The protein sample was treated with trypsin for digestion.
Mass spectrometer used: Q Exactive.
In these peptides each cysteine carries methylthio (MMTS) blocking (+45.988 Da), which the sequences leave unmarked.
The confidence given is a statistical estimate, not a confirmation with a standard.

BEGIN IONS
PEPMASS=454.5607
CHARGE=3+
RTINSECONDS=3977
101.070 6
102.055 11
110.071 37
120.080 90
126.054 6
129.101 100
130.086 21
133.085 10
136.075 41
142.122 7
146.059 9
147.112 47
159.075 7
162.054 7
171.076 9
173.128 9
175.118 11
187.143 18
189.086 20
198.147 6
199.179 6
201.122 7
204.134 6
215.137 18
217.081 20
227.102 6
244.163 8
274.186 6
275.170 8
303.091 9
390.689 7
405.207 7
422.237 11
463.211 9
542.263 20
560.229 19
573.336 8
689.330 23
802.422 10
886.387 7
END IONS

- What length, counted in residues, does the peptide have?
  It has 12 residues.

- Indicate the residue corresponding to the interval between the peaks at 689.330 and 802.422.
  The spacing comes out at 113.092. That corresponds to leucine or isoleucine (L/I), residue mass 113.084.

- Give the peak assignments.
  y1 +K (147.112), y2 +G (204.134), y4 +SN (405.207), y5 +H (542.263), y6 +F (689.330), y7 +I (802.422), b2 +LT (215.137), y1-H2O (129.101), y1-NH3 (130.086), a2 (187.143), int. TS-H2O (171.076), int. TS (189.086), int. SE (217.081), Imm-E (102.055), Imm-H (110.071), Imm-F (120.080)

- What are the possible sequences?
  LTSEEIFHSNGK [0.99]